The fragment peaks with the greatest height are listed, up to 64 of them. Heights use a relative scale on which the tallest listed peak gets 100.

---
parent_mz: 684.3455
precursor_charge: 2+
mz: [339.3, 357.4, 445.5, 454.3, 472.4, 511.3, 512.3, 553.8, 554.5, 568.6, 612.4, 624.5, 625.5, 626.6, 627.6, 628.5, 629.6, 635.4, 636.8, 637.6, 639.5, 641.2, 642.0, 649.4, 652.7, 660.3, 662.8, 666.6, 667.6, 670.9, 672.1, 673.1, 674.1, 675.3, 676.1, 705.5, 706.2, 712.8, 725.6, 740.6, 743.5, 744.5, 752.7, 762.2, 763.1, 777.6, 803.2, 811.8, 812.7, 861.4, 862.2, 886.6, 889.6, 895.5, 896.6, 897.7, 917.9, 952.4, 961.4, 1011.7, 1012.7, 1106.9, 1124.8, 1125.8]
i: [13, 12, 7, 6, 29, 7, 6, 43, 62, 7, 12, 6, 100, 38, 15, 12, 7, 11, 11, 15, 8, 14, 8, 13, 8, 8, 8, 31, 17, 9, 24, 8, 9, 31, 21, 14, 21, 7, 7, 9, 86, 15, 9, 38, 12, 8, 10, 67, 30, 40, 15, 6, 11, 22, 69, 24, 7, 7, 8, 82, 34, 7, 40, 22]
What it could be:
* DKLN[+0.9840]GVDPYFAK: 99%
Modified residues: deamidation on N4
Elemental formula: C63H94N14O20
Intensity explained: 46%
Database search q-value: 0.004
Species: Selaginella moellendorffii
Interpreted peaks:
m/z 339.3: b3-H2O
m/z 357.4: b3
m/z 454.3: b4-H2O
m/z 472.4: b4
m/z 625.5: y5
m/z 626.6: y5 M+1
m/z 675.3: prec-H2O²⁺
m/z 725.6: b7-H2O
m/z 740.6: y6
m/z 743.5: b7
m/z 744.5: b7 M+1
m/z 896.6: y8
m/z 897.7: y8 M+1
m/z 1011.7: y9
m/z 1012.7: y9 M+1
m/z 1106.9: y10-H2O
m/z 1124.8: y10
m/z 1125.8: y10 M+1

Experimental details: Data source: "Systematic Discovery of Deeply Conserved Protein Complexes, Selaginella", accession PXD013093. Sample species: Selaginella moellendorffii. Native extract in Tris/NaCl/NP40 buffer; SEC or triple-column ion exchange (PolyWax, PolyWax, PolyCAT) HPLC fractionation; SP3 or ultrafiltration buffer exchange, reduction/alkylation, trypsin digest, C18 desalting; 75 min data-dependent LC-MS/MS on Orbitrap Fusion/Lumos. The digestion used trypsin. These spectra were measured on Orbitrap Fusion Lumos. Low-resolution MS/MS; allow 0.5 m/z on fragment masses.